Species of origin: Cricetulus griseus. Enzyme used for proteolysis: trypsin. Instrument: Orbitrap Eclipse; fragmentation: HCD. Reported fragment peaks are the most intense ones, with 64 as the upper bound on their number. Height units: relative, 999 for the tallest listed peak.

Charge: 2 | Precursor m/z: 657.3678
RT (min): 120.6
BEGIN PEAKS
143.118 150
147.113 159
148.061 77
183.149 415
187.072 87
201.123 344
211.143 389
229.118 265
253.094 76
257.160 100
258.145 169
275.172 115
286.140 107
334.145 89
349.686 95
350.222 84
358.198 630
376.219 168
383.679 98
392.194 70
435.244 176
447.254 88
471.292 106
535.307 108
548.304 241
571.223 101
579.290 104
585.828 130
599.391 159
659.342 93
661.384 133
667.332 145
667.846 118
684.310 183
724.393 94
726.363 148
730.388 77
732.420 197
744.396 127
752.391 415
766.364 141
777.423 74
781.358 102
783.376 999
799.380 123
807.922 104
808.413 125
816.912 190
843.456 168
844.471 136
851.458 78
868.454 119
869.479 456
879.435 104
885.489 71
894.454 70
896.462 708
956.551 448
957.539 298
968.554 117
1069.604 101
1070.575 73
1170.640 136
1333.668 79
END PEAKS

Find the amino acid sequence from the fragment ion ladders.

The precursor, m/z 657.3678 with charge state 2+, has neutral mass 1312.721 Da.

y series, reading in from the C-terminus, initial value water plus a proton (19.018):
y1 147.113: +128.095 = K
y2 275.172: +128.059 = Q
y3 376.219: +101.047 = T
y4 447.254: +71.035 = A
y5 548.304: +101.050 = T
y6 661.384: +113.080 = L/I
y7 732.420: +71.036 = A
y8 869.479: +137.059 = H
y9 968.554: +99.075 = V
y10 1069.604: +101.050 = T
Delta (MH+ - last y): 244.12 = perhaps F + P, or L/I + M (order unknown)

These steps get as far as <244.12>TVHALTATQK, leaving the gaps open. Each L may be isoleucine.

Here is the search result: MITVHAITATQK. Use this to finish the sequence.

244.12 = MI (calculated 244.125)
The whole peptide comes to 1312.717 Da, against 1312.721 measured.

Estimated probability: 99%
Ion assignments:
mz,ion
147.11,y1
257.16,y2-H2O
258.15,y2-NH3
275.17,y2
358.20,y7-NH3 2+
376.22,y3
435.24,y8 2+
447.25,y4
535.31,y10 2+
548.30,y5
661.38,y6
732.42,y7
851.46,y8-H2O
869.48,y8
968.55,y9
1069.60,y10